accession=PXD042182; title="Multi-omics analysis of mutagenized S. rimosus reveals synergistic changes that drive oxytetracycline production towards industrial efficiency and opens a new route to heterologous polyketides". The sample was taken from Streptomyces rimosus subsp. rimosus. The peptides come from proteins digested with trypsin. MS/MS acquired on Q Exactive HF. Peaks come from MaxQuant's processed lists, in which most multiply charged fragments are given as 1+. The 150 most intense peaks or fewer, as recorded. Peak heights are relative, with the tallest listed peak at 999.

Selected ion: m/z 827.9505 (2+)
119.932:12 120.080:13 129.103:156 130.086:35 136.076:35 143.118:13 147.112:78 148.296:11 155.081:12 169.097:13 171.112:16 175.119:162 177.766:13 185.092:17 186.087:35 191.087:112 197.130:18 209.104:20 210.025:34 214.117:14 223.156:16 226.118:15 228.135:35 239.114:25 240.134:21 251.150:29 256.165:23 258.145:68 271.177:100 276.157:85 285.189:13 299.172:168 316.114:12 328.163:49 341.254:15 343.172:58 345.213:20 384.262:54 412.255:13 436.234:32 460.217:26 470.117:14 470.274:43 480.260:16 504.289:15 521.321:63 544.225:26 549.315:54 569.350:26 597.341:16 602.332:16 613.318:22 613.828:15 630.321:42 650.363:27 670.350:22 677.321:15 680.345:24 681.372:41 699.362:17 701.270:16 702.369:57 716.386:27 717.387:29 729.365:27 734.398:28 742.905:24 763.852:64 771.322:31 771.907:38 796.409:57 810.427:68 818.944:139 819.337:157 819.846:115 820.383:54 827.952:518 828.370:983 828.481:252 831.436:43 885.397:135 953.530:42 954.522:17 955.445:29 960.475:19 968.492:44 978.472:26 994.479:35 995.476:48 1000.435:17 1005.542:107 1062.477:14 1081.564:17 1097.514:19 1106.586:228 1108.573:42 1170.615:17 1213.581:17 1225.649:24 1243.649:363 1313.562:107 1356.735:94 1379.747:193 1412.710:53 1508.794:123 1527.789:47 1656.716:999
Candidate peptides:
1. IGGALHTFRPLTDEK, probability 0.99
Calculated monoisotopic mass: 1653.8839 Da; Precursor error: +1.6 ppm; Explained intensity: 39%; Cleavages seen: 9 of 14; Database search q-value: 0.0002; From protein: CHAD domain protein (SRIMR7_16460, A0ABY3Z1B8); Protein positions: 102-116
Peaks accounted for: 120.080 imm. F; 129.103 y1-H2O; 130.086 y1-NH3; 143.118 a2; 147.112 y1; 171.112 b2; 186.087 internal GGA; 228.135 b3; 258.145 y2-H2O; 271.177 a4; 276.157 y2; 299.172 b4; 384.262 a5; 412.255 b5; 521.321 a6; 549.315 b6; 613.318 y10-H2O^2; 650.363 b7; 670.350 y11-NH3^2; 681.372 b13-H2O^2; 702.369 y6; 742.905 y13^2; 818.944 prec-H2O^2; 827.952 prec^2; 953.530 b9; 1005.542 y8; 1106.586 y9; 1225.649 y10-H2O; 1243.649 y10; 1356.735 y11; 1379.747 b13; 1508.794 b14